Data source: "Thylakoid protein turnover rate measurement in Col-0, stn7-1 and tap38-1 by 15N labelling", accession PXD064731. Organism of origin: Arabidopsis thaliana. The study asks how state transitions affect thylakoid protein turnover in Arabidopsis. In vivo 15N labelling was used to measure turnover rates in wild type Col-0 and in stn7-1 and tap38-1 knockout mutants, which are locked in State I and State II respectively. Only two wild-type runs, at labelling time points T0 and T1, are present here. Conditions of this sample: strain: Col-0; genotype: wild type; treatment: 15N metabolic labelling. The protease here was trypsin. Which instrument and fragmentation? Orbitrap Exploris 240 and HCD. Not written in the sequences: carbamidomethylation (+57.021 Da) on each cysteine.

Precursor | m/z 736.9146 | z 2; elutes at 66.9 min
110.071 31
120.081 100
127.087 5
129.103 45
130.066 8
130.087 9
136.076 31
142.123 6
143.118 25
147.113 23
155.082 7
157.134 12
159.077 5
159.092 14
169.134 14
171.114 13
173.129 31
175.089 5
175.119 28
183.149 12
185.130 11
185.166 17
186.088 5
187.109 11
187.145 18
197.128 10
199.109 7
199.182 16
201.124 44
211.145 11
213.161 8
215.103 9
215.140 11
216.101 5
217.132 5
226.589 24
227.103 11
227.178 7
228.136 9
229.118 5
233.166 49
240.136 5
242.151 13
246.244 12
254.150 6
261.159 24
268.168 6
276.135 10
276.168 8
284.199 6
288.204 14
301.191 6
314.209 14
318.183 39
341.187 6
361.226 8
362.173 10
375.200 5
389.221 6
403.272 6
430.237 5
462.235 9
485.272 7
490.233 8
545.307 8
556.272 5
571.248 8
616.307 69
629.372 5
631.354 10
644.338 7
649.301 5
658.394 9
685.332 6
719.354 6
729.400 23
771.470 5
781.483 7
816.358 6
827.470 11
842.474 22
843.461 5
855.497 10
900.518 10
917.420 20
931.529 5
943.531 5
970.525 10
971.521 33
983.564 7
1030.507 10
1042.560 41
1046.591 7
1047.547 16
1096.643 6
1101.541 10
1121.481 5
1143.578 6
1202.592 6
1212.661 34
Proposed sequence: FIGLAELIPEQSR (confidence 99%)
Modifications: none
Monoisotopic mass: 1471.8035 Da
Mass error: +7.6 ppm
Matched intensity: 35%
Bonds covered: 8 of 12
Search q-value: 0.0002
Observed mass: 1471.815 Da
Residues whose order the peaks leave open: F1-I2, P9-S12
Peak assignments: 175.119 [y1+] | 616.307 [y5+] | 729.400 [y6+] | 842.474 [y7+] | 971.521 [y8+] | 1042.560 [y9+] | 1212.661 [y11+] | 261.159 [b2+] | 318.183 [b3+] | 631.354 [b6+] | 233.166 [a2+] | 242.151 [int GLA] | 284.199 [int IGL] | 120.081 [immonium F]